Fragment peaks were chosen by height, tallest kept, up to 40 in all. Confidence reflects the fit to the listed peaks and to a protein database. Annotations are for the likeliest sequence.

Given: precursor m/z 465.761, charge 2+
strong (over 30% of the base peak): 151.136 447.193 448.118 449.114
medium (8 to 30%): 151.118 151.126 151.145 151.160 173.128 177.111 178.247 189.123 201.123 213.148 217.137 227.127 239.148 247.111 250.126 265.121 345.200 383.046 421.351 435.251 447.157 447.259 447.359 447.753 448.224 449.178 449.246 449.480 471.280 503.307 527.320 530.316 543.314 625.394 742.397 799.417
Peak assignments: {"189.123": "y(2) +GL", "530.316": "y(5) +DLL", "201.123": "b(2) +SL", "742.397": "b(7)", "799.417": "b(8) +G", "173.128": "a(2)"}
Putative peptide: SLAEDLLGL
ID confidence: fair, 80%

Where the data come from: The sample derives from Homo sapiens. These are peptides measured without any protease digest. Fragment ions were generated by CID.